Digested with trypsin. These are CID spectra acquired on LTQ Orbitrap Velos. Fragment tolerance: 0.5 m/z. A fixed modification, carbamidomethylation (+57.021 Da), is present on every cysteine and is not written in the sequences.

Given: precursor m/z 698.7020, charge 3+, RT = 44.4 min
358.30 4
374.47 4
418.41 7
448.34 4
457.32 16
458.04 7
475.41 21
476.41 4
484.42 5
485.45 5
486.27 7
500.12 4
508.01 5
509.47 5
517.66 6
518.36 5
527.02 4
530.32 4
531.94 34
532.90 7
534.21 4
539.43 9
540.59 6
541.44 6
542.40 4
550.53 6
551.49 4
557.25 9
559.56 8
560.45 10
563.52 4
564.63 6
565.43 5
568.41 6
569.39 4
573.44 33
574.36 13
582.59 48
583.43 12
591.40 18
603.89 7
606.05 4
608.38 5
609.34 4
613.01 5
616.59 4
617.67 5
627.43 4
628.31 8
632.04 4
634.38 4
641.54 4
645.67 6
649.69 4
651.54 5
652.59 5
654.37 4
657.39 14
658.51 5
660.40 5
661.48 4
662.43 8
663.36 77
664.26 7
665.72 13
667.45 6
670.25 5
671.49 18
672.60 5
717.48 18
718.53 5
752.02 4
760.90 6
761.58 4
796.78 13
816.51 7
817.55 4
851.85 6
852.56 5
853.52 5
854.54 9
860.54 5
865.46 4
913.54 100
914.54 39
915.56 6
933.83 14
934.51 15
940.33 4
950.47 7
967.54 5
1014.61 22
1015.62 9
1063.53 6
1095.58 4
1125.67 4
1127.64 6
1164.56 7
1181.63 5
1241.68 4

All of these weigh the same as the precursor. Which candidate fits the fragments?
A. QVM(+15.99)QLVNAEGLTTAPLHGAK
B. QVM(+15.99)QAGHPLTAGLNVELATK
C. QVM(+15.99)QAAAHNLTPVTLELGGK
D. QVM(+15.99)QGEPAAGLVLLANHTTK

C. The counts of b and y ions that match are 6 for A, 13 for B, 23 for C and 7 for D.

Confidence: confident, 99%
Ions assigned: 457.32 y9++, 475.41 b9-H2O++ or a4, 557.25 b5-NH3, 582.59 b11-H2O++, 591.40 b11++, 628.31 b6-NH3, 717.48 y7, 718.53 y7 isotope, 796.78 y16++ or b15++, 816.51 y8, 817.55 y8 isotope, 853.52 b8, 913.54 y9, 914.54 y9 isotope, 933.83 y18++, 967.54 b9, 1014.61 y10, 1015.62 y10 isotope, 1127.64 y11, 1181.63 b11, 1241.68 y12